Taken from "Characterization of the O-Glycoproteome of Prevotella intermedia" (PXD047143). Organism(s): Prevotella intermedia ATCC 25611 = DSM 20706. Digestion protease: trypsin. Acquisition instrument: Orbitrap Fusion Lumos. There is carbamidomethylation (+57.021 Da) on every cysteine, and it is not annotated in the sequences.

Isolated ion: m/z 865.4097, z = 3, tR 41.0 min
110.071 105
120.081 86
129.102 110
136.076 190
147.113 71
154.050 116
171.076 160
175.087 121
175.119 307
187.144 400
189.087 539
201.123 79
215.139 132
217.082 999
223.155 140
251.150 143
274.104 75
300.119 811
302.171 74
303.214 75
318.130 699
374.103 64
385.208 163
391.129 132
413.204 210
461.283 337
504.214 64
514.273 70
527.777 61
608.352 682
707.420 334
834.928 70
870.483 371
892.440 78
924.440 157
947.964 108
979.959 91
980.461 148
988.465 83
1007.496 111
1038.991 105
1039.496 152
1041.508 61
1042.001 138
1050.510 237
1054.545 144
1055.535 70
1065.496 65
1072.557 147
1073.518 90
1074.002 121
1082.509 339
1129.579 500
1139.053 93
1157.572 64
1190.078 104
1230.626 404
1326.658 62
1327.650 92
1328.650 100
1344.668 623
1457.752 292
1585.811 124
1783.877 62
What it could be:
  SETISTQDM(ox)QLNTGW(ox)YVFGTKR: strong, 90%
Precursor error: -1.8 ppm | Intensity explained: 83% | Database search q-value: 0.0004 | Order not shown by the fragments: S1-E2, D8-M9, G19-T20
Peak identities:
110.071 105 ?
120.081 86 F immonium
129.102 110 ?
136.076 190 Y immonium
147.113 71 ?
154.050 116 ?
171.076 160 ?
175.087 121 ?
175.119 307 y1
187.144 400 int. TI-CO
189.087 539 a2
201.123 79 int. IS
215.139 132 int. TI
217.082 999 b2
223.155 140 ?
251.150 143 ?
274.104 75 ?
300.119 811 b3-H2O
302.171 74 int. TIS
303.214 75 y2
318.130 699 b3
374.103 64 ?
385.208 163 ?
391.129 132 int. QDM(ox)
413.204 210 b4-H2O
461.283 337 y4
504.214 64 int. DM(ox)QL
514.273 70 ?
527.777 61 y8-H2O²⁺
608.352 682 y5
707.420 334 y6
834.928 70 ?
870.483 371 y7
892.440 78 y15-CH4SO²⁺
924.440 157 y15²⁺
947.964 108 ?
979.959 91 y16-NH3²⁺
980.461 148 y16-NH3²⁺+i
988.465 83 y16²⁺
1007.496 111 ?
1038.991 105 y17²⁺
1039.496 152 y17²⁺+i
1041.508 61 ?
1042.001 138 ?
1050.510 237 y18-CH4SO²⁺
1054.545 144 y8-H2O
1055.535 70 y8-NH3
1065.496 65 ?
1072.557 147 y8
1073.518 90 ?
1074.002 121 y18-NH3²⁺
1082.509 339 y18²⁺
1129.579 500 y9
1139.053 93 y19²⁺
1157.572 64 ?
1190.078 104 ?
1230.626 404 y10
1326.658 62 y11-H2O
1327.650 92 y11-NH3
1328.650 100 y11-NH3+i
1344.668 623 y11
1457.752 292 y12
1585.811 124 y13
1783.877 62 y15-CH4SO